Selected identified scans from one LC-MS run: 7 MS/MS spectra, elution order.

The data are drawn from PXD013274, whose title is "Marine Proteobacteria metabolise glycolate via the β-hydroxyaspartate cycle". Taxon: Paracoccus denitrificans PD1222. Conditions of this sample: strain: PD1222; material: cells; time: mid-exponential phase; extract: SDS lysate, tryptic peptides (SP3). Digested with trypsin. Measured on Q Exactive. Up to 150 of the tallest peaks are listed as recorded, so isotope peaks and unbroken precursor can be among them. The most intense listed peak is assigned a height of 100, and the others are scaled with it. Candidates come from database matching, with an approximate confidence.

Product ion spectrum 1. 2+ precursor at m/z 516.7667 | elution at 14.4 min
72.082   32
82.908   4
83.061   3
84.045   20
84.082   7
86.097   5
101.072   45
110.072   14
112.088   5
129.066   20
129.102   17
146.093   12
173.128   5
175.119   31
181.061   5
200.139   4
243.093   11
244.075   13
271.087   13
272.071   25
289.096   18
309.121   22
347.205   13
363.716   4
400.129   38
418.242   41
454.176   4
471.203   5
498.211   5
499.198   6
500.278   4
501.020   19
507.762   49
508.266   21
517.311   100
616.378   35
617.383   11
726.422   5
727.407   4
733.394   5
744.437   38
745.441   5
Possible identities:
* QC[+57.0215]QVVATAR - 99%
Modifications: carbamidomethylation on C2
Assigned peaks: precursor-H2O++ (507.762), a1 (101.072), y4 (418.242), b3-NH3 (400.129), y7 (744.437), y6 (616.378), imm. V (72.082), y1 (175.119), b2-NH3 (272.071), precursor-H2O++ isotope (508.266), imm. Q-NH3 (84.045), b2 (289.096), y3 (347.205), b2-H2O (271.087), y6 isotope (617.383), b4-NH3 (499.198), imm. R-NH3 (112.088), b4-H2O (498.211), y7 isotope (745.441), y7-H2O (726.422), y7-NH3 (727.407), y7-H2O++ (363.716)

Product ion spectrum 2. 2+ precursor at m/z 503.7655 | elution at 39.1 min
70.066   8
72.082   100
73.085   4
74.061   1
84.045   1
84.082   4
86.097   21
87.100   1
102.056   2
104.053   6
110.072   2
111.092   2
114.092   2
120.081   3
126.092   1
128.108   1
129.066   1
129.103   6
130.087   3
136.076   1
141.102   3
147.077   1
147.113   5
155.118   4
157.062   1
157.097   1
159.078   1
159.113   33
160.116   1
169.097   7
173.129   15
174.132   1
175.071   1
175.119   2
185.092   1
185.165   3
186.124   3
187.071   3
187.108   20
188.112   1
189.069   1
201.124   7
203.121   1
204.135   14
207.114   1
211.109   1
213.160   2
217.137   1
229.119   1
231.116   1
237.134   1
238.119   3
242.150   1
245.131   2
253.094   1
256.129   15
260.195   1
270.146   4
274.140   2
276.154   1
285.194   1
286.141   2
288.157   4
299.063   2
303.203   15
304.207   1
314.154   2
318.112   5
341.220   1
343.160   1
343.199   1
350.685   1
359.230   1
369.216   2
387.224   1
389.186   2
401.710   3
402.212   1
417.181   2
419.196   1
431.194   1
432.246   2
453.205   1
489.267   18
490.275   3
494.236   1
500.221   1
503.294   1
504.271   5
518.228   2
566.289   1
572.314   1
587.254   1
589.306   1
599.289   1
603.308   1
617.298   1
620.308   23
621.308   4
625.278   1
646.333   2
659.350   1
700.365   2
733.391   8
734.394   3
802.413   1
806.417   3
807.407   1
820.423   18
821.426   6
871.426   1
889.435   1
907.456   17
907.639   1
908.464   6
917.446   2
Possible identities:
* VSSLMGEVGK - 99%
Modifications: none
Assigned peaks: imm. V (72.082), a2 (159.113), y6 (620.308), imm. L/I (86.097), b2 (187.108), y5 (489.267), y8 (820.423), y9 (907.456), y3 (303.203), b3-H2O (256.129), SL-CO internal (173.129), y2 (204.135), y7 (733.391), SL internal (201.124), b2-H2O (169.097), y8 isotope (821.426), y9 isotope (908.464), y1-H2O (129.103), imm. M (104.053), MGE internal (318.112), y1 (147.113), y6 isotope (621.308), imm. V isotope (73.085), SSL internal (288.157), imm. K-NH3 (84.082), SSL-H2O internal (270.146), y8-H2O++ (401.710), y5 isotope (490.275), GE internal (187.071), y7 isotope (734.394), y1-NH3 (130.087), y2-H2O (186.124), b3 (274.140), b4-H2O (369.216), LM internal (245.131), MGEV internal (417.181), imm. E (102.056), y4 (432.246), GEV internal (286.141), SLMG internal (389.186), EV-H2O internal (211.109), SS-CO internal (147.077), y3 isotope (304.207), a2 isotope (160.116), SS internal (175.071), MG internal (189.069), LMGE internal (431.194), imm. E-H2O (84.045), b2 isotope (188.112), LM-CO internal (217.137), a4 (359.230), y3-H2O (285.194), SL-CO internal isotope (174.132), VG internal (157.097), y8-H2O (802.413), SSLM internal (419.196), GEVG internal (343.160), y8-H2O++ isotope (402.212), imm. L/I isotope (87.100), EV internal (229.119), b4 (387.224), SS-H2O internal (157.062), GE-CO internal (159.078)

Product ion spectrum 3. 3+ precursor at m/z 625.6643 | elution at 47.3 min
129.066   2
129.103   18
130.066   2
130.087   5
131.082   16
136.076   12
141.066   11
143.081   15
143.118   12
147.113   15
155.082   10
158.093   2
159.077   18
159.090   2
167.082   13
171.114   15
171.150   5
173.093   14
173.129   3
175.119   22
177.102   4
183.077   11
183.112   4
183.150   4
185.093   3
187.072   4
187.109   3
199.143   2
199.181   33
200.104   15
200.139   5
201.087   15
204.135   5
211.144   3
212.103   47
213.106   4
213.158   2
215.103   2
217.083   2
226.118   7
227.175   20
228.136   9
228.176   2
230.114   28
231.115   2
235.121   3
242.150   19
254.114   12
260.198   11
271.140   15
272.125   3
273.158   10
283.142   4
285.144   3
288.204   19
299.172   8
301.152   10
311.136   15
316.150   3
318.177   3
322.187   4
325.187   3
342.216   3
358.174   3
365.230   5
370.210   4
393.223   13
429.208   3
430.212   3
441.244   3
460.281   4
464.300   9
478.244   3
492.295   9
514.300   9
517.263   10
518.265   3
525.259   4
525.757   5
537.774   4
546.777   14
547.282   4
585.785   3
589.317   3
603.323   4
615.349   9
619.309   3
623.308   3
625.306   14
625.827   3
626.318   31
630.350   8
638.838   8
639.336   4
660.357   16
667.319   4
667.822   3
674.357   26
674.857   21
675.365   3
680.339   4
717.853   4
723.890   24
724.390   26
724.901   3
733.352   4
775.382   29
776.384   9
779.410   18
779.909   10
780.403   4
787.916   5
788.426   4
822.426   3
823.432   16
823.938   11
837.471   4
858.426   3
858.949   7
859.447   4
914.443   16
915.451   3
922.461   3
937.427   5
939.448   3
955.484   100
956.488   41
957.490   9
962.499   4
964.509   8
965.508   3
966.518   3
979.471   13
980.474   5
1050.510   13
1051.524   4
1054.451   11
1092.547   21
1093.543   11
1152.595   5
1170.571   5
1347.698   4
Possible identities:
* ASAAQVAALHPNETPELR - 99%
Modifications: none
Assigned peaks: y8 (955.484), b3-H2O (212.103), y8 isotope (956.488), b3 (230.114), y13++ isotope (724.390), y12++ (674.357), y13++ (723.890), y1 (175.119), y12++ isotope (674.857), y9 (1092.547), VAA internal (242.150), y2 (288.204), y14-NH3++ (779.410), b2 (159.077), a2 (131.082), y15++ (823.432), VA internal (171.114), AA internal (143.081), AQ internal (200.104), AAQ internal (271.140), y9++ (546.777), AALH internal (393.223), VA-CO internal (143.118), y15++ isotope (823.938), b2-H2O (141.066), y9 isotope (1093.543), a4 (273.158), y14-NH3++ isotope (779.909), b4 (301.152), y8 2nd isotope (957.490), y4 (514.300), QV internal (228.136), y5 (615.349), y5-H2O++ (299.172), y11++ (638.838), y16++ (858.949), QV-CO internal (200.139), y14++ (787.916), b4-H2O (283.142), ALH internal (322.187), AAQV internal (370.210), y16++ isotope (859.447), y10++ (603.323), y12 (1347.698), y9-H2O++ (537.774), y11++ isotope (639.336), b3-H2O isotope (213.106), y9++ isotope (547.282), SAAQ internal (358.174), y7 (858.426), y8++ (478.244), y12++ 2nd isotope (675.365), HP internal (235.121), b5 (429.208), y1-NH3 (158.093), b3 isotope (231.115)

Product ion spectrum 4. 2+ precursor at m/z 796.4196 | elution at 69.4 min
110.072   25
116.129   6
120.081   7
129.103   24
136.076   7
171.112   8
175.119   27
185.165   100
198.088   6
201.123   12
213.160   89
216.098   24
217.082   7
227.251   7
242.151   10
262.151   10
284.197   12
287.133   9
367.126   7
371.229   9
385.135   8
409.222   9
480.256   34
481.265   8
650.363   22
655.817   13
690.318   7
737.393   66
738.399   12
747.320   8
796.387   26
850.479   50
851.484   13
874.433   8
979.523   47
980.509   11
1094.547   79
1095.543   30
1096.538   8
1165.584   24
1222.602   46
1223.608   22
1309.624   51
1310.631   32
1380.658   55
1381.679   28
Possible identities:
* LVASGANEISGIAFSR - 90%
Modifications: none
Assigned peaks: a2 (185.165), b2 (213.160), y7 (737.393), y8 (850.479), y9 (979.523), y4 (480.256), y1 (175.119), ASG internal (216.098), y6 (650.363), y8 isotope (851.484), y7 isotope (738.399), IS internal (201.123), b3 (284.197), y2 (262.151), GIA internal (242.151), y3 (409.222), b4 (371.229), ASGA internal (287.133), VA internal (171.112), imm. F (120.081), ASG-H2O internal (198.088)

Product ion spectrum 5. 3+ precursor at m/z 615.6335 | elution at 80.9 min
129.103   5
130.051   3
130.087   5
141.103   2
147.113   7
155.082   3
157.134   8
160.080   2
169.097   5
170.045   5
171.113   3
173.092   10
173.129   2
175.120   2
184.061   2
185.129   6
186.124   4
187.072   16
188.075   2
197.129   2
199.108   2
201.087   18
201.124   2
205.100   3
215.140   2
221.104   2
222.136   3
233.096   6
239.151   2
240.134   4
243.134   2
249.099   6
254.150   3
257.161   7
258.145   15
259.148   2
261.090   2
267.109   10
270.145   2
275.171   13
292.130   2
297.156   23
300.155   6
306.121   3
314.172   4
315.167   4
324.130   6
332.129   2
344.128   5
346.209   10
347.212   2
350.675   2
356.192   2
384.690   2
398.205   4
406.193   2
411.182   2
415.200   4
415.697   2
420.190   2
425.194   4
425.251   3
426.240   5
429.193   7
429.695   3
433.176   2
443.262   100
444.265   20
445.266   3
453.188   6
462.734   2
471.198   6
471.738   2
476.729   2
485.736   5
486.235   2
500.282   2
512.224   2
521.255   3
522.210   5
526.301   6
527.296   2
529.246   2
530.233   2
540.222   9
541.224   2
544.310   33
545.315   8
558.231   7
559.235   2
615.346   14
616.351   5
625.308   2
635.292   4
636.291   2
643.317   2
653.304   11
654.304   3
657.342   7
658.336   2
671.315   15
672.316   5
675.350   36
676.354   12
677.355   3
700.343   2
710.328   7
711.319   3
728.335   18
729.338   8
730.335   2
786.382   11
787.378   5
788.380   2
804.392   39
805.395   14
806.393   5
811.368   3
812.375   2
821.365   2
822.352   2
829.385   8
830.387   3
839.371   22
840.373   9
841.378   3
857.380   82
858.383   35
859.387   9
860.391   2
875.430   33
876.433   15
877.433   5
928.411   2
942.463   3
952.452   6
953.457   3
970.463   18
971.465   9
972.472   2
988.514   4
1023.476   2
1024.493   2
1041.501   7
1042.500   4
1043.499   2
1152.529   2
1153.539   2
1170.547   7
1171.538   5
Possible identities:
* EHGFSLGELAEMTPAQK - 99%
Modifications: none
Assigned peaks: y4 (443.262), b8 (857.380), y7 (804.392), y6 (675.350), b8 isotope (858.383), y5 (544.310), y8 (875.430), PAQ internal (297.156), b8-H2O (839.371), y4 isotope (444.265), b7 (728.335), AE internal (201.087), b9 (970.463), GE internal (187.072), b6 (671.315), y2-NH3 (258.145), y8 isotope (876.433), y7 isotope (805.395), y2 (275.171), y6 isotope (676.354), b6-H2O (653.304), y7-H2O (786.382), b2 (267.109), AE-CO internal (173.092), y3 (346.209), b5-H2O (540.222), b8-H2O isotope (840.373), b9 isotope (971.465), b8 2nd isotope (859.387), b7 isotope (729.338), y5 isotope (545.315), LA-CO internal (157.134), a8 (829.385), b8++ (429.193), b5 (558.231), b7-H2O (710.328), y1 (147.113), y2-H2O (257.161), b11 (1170.547), b10 (1041.501), y6-H2O (657.342), b4-H2O (453.188), MT internal (233.096), b2-H2O (249.099), b3 (324.130), LA internal (185.129), LGE internal (300.155), b9-H2O (952.452), b4 (471.198), y5-H2O (526.301), b6 isotope (672.316), y8 2nd isotope (877.433), PA internal (169.097), y1-NH3 (130.087), b9++ (485.736), y7 2nd isotope (806.393), y1-H2O (129.103), y9 (988.514), ELA internal (314.172), TPAQ internal (398.205), b10 isotope (1042.500), y6 2nd isotope (677.355), y4-H2O (425.251), b8++ isotope (429.695), b3-H2O (306.121), MT-CO internal (205.100), a9 (942.463), b6-H2O isotope (654.304), y4 2nd isotope (445.266), b9-H2O isotope (953.457), b10++ (521.255), b8-H2O 2nd isotope (841.378), y4++ (222.136), a8 isotope (830.387), LG internal (171.113), SL-CO internal (173.129), EL internal (243.134), SL internal (201.124), b9 2nd isotope (972.472), b5-H2O isotope (541.224), a7 (700.343), a6 (643.317), b9-H2O++ (476.729), b11-H2O (1152.529), AEMT internal (433.176), b7 2nd isotope (730.335), TP internal (199.108), PA-CO internal (141.103), EM internal (261.090), b8-H2O++ (420.190), y2-NH3 isotope (259.148), b5 isotope (559.235), AEM internal (332.129), b11-H2O isotope (1153.539), b10 2nd isotope (1043.499), EL-CO internal (215.140), TPA internal (270.145), GFS internal (292.130), b8 3rd isotope (860.391), b9++ isotope (486.235), a5 (530.233), y3 isotope (347.212), GE internal isotope (188.075)

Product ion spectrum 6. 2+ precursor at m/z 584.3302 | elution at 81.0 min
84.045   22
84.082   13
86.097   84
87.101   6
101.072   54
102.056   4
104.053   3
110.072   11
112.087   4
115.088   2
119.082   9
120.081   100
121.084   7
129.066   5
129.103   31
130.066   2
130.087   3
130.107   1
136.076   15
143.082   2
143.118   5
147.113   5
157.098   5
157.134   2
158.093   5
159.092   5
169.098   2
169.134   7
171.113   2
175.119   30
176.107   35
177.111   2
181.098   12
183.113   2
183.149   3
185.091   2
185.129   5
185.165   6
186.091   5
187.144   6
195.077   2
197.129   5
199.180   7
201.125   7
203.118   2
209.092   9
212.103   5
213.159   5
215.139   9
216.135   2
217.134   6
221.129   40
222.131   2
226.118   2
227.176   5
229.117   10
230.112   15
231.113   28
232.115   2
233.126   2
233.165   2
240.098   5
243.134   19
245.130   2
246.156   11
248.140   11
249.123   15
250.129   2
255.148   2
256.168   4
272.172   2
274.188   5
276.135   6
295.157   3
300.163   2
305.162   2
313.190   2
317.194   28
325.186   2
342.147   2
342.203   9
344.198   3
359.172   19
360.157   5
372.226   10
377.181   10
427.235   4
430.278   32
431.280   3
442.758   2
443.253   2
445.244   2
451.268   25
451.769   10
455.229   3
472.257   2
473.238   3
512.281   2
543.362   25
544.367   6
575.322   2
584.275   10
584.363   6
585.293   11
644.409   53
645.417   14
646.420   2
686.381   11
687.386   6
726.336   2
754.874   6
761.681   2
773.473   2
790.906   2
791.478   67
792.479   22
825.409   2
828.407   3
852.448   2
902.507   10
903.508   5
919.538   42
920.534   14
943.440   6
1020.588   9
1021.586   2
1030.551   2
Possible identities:
* FTQFTLLAAR - 99%
Modifications: none
Assigned peaks: imm. F (120.081), imm. L/I (86.097), y7 (791.478), imm. Q (101.072), y6 (644.409), y8 (919.538), a2 (221.129), y4 (430.278), y1 (175.119), b2-H2O (231.113), y3 (317.194), y8-H2O++ (451.268), y5 (543.362), imm. Q-NH3 (84.045), y7 isotope (792.479), b3-H2O (359.172), b2 (249.123), TQ internal (230.112), y8 isotope (920.534), y6 isotope (645.417), QF-CO internal (248.140), y2 (246.156), y8-H2O++ isotope (451.769), b3 (377.181), y8-NH3 (902.507), TL internal (215.139), y9 (1020.588), LL-CO internal (199.180), imm. F isotope (121.084), TL-CO internal (187.144), imm. L/I isotope (87.101), y5 isotope (544.367), QF internal (276.135), TQ-H2O internal (212.103), LA internal (185.129), y8-NH3 isotope (903.508), TL-H2O internal (197.129), y1-NH3 (158.093), b3-NH3 (360.157), LL internal (227.176), imm. R-NH3 (112.087), LAA internal (256.168), y4 isotope (431.280), LA-CO internal (157.134), y9 isotope (1021.586), a2 isotope (222.131), precursor-H2O++ (575.322), y7-H2O (773.473), y3-NH3 (300.163), b2-H2O isotope (232.115), b2 isotope (250.129), AA-CO internal (115.088), y6 2nd isotope (646.420), AA internal (143.082)

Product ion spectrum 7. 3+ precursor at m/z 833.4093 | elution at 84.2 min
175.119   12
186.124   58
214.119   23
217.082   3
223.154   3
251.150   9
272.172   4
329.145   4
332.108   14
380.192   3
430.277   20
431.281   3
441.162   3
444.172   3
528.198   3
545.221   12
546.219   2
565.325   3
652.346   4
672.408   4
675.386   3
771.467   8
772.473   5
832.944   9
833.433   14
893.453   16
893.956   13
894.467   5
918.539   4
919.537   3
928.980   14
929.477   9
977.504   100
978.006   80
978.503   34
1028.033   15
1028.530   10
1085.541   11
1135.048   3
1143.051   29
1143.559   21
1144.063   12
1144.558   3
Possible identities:
* NVDDTPAGGGAGMVIRPDVMDAALR - 90%
Modifications: none
Assigned peaks: y20++ (977.504), y20++ isotope (978.006), a2 (186.124), y20++ 2nd isotope (978.503), y23++ (1143.051), b2 (214.119), y23++ isotope (1143.559), y4 (430.277), y18++ (893.453), y21++ (1028.033), DDT internal (332.108), y19++ (928.980), y18++ isotope (893.956), b5 (545.221), y23++ 2nd isotope (1144.063), y1 (175.119), y22++ (1085.541), y21++ isotope (1028.530), y19++ isotope (929.477), b3 (329.145), b4 (444.172), y4 isotope (431.281), b5-NH3 (528.198), y23++ 3rd isotope (1144.558), DT internal (217.082)